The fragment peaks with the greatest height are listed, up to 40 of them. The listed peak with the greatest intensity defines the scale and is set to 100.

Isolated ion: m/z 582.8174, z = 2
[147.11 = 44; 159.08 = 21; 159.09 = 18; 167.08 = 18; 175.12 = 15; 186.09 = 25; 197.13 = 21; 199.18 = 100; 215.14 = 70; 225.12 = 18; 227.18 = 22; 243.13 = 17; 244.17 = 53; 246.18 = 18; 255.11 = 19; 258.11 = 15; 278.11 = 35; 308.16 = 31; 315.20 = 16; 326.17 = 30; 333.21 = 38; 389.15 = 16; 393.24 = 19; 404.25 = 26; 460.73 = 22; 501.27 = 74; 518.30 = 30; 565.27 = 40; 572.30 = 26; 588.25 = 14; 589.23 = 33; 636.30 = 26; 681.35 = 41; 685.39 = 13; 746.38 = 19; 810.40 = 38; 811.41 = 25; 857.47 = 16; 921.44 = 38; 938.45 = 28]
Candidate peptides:
  LLQEYNASVK - confident
Mods: none
Chemical formula: C52H85N13O17
Calculated monoisotopic mass: 1163.6186 Da
Precursor error: +1.4 ppm
Intensity explained: 50%
Bond coverage: 7 of 9
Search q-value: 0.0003
Observed mass: 1163.620 Da
Residues the ladder does not order: Y5-N6
Peaks accounted for:
[147.11 = 44 y1; 159.08 = 21 int(AS); 159.09 = 18 unassigned; 167.08 = 18 unassigned; 175.12 = 15 unassigned; 186.09 = 25 int(NA); 197.13 = 21 unassigned; 199.18 = 100 a2; 215.14 = 70 unassigned; 225.12 = 18 unassigned; 227.18 = 22 b2; 243.13 = 17 unassigned; 244.17 = 53 unassigned; 246.18 = 18 y2; 255.11 = 19 unassigned; 258.11 = 15 int(QE); 278.11 = 35 int(YN); 308.16 = 31 unassigned; 315.20 = 16 y3-H2O; 326.17 = 30 unassigned; 333.21 = 38 y3; 389.15 = 16 unassigned; 393.24 = 19 unassigned; 404.25 = 26 y4; 460.73 = 22 y8-H2O++; 501.27 = 74 y5-NH3; 518.30 = 30 unassigned; 565.27 = 40 unassigned; 572.30 = 26 unassigned; 588.25 = 14 unassigned; 589.23 = 33 unassigned; 636.30 = 26 unassigned; 681.35 = 41 y6; 685.39 = 13 unassigned; 746.38 = 19 unassigned; 810.40 = 38 y7; 811.41 = 25 unassigned; 857.47 = 16 unassigned; 921.44 = 38 y8-NH3; 938.45 = 28 y8]

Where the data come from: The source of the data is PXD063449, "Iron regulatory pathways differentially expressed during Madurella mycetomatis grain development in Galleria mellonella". Source organism: Madurella mycetomatis. Recorded for this sample: strain: MM55; material: mycelia; treatment: iron limitation; time: 7 days; medium: iron-deplete yeast nitrogen base with glucose and glutamine, pH 6.5; extract: SDS lysate, FASP tryptic digest. Digestion enzyme: trypsin. Precursors were fragmented using HCD; instrument: Q Exactive.